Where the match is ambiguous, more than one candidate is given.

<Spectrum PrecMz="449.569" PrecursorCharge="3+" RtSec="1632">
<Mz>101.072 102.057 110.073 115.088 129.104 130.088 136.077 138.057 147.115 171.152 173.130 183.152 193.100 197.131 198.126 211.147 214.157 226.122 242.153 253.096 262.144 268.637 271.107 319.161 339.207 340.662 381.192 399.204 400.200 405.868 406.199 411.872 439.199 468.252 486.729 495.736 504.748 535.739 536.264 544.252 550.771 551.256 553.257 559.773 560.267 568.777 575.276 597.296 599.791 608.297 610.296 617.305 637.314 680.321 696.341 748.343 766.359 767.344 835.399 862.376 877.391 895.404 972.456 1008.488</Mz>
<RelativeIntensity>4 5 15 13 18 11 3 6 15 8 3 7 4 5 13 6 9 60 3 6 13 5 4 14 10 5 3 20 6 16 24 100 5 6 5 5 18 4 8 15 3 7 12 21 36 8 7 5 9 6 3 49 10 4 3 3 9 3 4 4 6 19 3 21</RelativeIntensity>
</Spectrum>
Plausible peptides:
1) IPQIEETHHDK (99%)
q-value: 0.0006; Organism: Carnobacterium divergens; Observed mass: 1345.685 Da; Residues whose order the peaks leave open: none
Fragment annotation:
147.115 y1
262.144 y2
399.204 y3
536.264 y4
268.637 y4++
637.314 y5
319.161 y5++
766.359 y6
895.404 y7
1008.488 y8
504.748 y8++
568.777 y9++
617.305 y10++
411.872 y10+++
211.147 b2
339.207 b3
129.104 y1-H2O
130.088 y1-NH3
381.192 y3-H2O
748.343 y6-H2O
877.391 y7-H2O
439.199 y7-H2O++
559.773 y9-H2O++
560.267 y9-NH3++
608.297 y10-H2O++
183.152 a2
198.126 int. PQ-CO
214.157 int. QI-CO
226.122 int. PQ
242.153 int. QI
253.096 int. HD
468.252 int. PQIE
597.296 int. PQIEE
101.072 Imm-Q
102.057 Imm-E
110.073 Imm-H

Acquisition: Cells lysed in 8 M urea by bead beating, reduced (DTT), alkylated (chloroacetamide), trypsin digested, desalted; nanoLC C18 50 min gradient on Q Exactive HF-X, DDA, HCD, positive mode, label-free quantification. Digestion protease: trypsin. MS2 spectra: HCD, acquired on Q Exactive HF-X.